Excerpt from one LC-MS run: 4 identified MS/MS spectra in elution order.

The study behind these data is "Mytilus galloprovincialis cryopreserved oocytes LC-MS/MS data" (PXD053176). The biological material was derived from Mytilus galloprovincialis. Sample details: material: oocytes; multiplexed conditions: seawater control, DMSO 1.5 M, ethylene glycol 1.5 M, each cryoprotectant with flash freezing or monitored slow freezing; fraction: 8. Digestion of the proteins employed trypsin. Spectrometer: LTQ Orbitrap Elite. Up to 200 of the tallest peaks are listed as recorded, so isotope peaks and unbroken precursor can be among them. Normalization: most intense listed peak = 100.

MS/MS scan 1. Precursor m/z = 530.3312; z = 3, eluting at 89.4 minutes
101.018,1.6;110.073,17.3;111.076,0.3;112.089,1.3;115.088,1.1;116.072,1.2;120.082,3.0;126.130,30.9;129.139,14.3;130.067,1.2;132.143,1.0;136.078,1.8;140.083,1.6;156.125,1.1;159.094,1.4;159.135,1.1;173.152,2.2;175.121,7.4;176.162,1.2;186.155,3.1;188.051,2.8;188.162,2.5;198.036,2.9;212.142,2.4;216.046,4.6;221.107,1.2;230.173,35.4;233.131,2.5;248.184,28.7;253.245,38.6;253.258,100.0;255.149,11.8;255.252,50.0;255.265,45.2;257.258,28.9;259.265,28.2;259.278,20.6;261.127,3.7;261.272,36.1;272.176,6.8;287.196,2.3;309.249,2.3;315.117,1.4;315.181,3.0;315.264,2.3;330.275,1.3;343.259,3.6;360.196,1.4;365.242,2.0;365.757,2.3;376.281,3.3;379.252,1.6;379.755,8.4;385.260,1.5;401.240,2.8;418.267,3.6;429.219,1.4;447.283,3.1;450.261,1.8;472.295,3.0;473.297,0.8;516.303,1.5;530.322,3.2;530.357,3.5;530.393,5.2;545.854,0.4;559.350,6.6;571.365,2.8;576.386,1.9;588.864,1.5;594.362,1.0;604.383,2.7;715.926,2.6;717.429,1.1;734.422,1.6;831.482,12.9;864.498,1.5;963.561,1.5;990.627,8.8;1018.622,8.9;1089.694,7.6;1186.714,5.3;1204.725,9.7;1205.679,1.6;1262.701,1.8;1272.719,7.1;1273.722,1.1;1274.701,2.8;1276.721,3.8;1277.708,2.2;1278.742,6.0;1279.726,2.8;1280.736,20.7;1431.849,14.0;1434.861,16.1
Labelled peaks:
ion	m/z
y1 +R	175.121
y2 +P	272.176
y3 +L	385.260
y4 +S	472.295
y5 +V	571.365
y6 +Y	734.422
y7 +P	831.482
b1 +(+229.16)-G	287.196
b2 +N	401.240
b3++ +K(+229.16)	379.755
b5 +PY	1018.622
b6++ +V	559.350
b7 +S	1204.725
y2-NH3	255.149
b7-H2O	1186.714
a5	990.627
immonium R-NH3	112.089
immonium Y	136.078
whole tag	230.173
reporter ion	126.130
reporter ion	129.139
y4 iso1	473.297
Rank 1: (+229.16)-GNK(+229.16)PYVSLPR [high, 90%]
Mods: a TMT 6/10/11-plex tag on the N-terminus and a TMT 6/10/11-plex tag on K3
Molecular formula: C67[13C]8H123N17[15N]2O18
Calculated monoisotopic mass: 1587.9503 Da
Taxon: Mytilus galloprovincialis
Order taken from the database: none

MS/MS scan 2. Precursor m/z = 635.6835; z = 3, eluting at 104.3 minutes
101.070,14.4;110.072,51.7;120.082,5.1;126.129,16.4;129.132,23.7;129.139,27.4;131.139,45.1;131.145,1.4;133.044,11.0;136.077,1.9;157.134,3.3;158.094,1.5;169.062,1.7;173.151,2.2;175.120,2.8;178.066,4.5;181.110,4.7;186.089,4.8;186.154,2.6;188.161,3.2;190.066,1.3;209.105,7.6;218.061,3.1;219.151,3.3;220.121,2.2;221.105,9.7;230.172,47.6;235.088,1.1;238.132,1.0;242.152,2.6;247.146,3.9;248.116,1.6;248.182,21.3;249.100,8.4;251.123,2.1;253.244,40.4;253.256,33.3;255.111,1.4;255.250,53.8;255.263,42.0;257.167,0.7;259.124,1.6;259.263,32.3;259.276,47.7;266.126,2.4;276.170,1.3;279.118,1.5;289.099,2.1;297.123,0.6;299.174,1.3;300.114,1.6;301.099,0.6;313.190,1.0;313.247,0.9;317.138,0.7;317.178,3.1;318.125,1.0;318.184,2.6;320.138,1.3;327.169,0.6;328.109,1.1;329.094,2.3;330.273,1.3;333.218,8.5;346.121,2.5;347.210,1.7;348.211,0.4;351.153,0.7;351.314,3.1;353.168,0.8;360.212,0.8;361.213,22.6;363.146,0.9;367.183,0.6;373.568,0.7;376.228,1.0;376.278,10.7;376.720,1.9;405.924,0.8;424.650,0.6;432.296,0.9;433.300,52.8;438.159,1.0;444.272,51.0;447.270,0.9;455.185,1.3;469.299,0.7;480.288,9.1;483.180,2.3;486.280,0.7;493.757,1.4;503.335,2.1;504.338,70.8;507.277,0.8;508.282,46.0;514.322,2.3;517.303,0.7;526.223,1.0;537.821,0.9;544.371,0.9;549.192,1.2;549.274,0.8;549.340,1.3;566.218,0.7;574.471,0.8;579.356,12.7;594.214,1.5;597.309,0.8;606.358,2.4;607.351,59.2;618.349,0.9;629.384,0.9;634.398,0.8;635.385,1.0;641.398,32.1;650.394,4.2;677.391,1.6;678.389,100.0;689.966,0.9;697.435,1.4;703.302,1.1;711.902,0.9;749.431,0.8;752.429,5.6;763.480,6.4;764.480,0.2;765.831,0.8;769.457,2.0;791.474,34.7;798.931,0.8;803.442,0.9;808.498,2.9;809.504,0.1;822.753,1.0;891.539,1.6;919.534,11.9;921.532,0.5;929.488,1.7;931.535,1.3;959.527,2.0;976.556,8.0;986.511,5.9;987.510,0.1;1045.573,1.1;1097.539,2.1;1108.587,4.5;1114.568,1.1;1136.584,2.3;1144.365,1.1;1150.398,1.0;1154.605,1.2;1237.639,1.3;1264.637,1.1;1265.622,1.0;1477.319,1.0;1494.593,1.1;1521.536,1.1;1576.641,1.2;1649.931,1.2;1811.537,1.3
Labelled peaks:
ion	m/z
y1 +K(+229.16)	376.278
y2 +G	433.300
y3 +A	504.338
y4 +H	641.398
y5 +Q	769.457
y6 +C(+57.02)	929.488
y7 +G	986.511
y7++	493.757
y8 +Q	1114.568
b1 +(+229.16)-M	361.213
b2 +F	508.282
b3 +V	607.351
b4 +A	678.389
b5 +L	791.474
b6 +Q	919.534
b7 +G	976.556
b8 +C(+57.02)	1136.584
b9 +Q	1264.637
y5-NH3	752.429
y5-NH3++	376.720
y8-NH3	1097.539
y8-NH3++	549.274
b7-NH3	959.527
a1	333.218
a2	480.288
a3	579.356
a4	650.394
a5	763.480
a6	891.539
a8	1108.587
internal-QG-CO	158.094
internal-HA-CO	181.110
internal-QG	186.089
internal-GC(+57.02)-CO	190.066
internal-HA	209.105
internal-GC(+57.02)	218.061
internal-FV-CO	219.151
internal-QH-CO	238.132
internal-LQ	242.152
internal-FV	247.146
internal-QH	266.126
internal-C(+57.02)Q	289.099
internal-LQG	299.174
internal-ALQ	313.190
internal-FVA	318.184
internal-QGC(+57.02)	346.121
internal-GC(+57.02)QH	483.180
immonium Q	101.070
immonium H	110.072
immonium F	120.082
immonium C(cam)	133.044
whole tag	230.172
reporter ion	126.129
reporter ion	129.132
reporter ion	129.139
reporter ion	131.139
reporter ion	131.145
a5 iso1	764.480
y7 iso1	987.510
Rank 1: (+229.16)-MFVALQGC(+57.02)QHAGK(+229.16) [very high, 99%]
Mods: a TMT 6/10/11-plex tag on the N-terminus, carbamidomethylation on C8 and a TMT 6/10/11-plex tag on K13
Molecular formula: C78[13C]8H139N21[15N]2O21S2
Calculated monoisotopic mass: 1904.0166 Da
Taxon: Mytilus galloprovincialis
Order taken from the database: none

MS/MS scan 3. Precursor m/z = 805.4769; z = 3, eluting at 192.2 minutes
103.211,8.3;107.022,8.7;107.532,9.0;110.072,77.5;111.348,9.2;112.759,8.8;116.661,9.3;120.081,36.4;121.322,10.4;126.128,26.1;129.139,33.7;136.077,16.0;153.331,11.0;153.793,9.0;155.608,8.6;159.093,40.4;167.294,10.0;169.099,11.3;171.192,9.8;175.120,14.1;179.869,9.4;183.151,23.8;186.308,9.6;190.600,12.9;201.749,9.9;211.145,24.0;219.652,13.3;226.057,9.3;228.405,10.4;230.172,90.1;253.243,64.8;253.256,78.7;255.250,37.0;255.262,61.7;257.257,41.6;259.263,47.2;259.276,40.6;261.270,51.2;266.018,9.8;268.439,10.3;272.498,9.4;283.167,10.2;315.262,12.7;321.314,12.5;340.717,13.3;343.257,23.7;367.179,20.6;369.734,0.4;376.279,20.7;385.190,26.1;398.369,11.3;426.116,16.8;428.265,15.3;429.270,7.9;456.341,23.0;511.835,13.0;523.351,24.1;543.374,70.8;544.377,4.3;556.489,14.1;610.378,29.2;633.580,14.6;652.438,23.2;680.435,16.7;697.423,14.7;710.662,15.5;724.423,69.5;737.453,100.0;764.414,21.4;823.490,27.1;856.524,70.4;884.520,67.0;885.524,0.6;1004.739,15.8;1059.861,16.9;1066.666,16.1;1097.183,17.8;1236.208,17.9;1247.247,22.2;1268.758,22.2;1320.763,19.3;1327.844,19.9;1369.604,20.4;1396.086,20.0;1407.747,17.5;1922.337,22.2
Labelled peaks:
ion	m/z
y1 +K(+229.16)	376.279
y2 +F	523.351
y3 +S	610.378
y4 +N	724.423
y5 +V	823.490
y9	1320.763
b1 +(+229.16)-L	343.257
b2 +L	456.341
b3 +S	543.374
b4 +H	680.435
b4++	340.717
b5 +G	737.453
b6 +F	884.520
a1	315.262
a4	652.438
a6	856.524
internal-PTW-H2O	367.179
internal-PTW	385.190
immonium H	110.072
immonium F	120.081
immonium W	159.093
whole tag	230.172
reporter ion	126.128
reporter ion	129.139
b3 iso1	544.377
b6 iso1	885.524
Rank 1: (+229.16)-LLSHGFPLPTWLVNSFK(+229.16) [very high, 99%]
Mods: a TMT 6/10/11-plex tag on the N-terminus and a TMT 6/10/11-plex tag on K17
Molecular formula: C112[13C]8H182N24[15N]2O26
Calculated monoisotopic mass: 2413.3928 Da
Taxon: Mytilus galloprovincialis
Order taken from the database: P7-L8, P9-L12

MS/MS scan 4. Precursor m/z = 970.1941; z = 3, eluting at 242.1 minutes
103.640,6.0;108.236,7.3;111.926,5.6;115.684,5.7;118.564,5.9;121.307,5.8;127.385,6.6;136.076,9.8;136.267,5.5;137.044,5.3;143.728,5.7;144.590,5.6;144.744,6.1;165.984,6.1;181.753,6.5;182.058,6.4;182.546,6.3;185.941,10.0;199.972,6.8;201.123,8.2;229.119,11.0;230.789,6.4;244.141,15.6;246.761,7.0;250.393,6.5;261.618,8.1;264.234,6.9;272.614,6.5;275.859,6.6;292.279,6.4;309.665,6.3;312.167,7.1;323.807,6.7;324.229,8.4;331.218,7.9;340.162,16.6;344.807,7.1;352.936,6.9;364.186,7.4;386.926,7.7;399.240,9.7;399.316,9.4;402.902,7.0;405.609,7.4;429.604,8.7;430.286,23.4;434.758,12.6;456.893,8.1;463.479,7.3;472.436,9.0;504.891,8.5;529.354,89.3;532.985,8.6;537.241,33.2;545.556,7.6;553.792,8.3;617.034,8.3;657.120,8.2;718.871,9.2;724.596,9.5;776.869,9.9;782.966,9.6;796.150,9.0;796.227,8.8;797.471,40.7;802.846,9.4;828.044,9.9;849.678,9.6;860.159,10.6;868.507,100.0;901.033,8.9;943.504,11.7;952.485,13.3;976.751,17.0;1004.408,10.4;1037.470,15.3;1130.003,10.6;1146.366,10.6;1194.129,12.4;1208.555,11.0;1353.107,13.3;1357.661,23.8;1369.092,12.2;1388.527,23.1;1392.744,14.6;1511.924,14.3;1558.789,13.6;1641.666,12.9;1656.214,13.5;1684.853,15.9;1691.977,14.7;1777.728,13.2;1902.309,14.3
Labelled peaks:
ion	m/z
y9	952.485
b1 +(+229.16)-T	331.218
b2 +V	430.286
b3 +V	529.354
b7	797.471
b8 +A	868.507
y2-H2O	244.141
internal-PGGGA	340.162
internal-SIY	364.186
immonium Y	136.076
Rank 1: (+229.16)-TVVPGGGAVEAALSIYLENFATSLGSR [high, 90%]
Mods: a TMT 6/10/11-plex tag on the N-terminus
Molecular formula: C127[13C]4H211N32[15N]O41
Calculated monoisotopic mass: 2907.5545 Da
Taxon: Mytilus galloprovincialis
Order taken from the database: P4-G7, V9-E18, N19-R27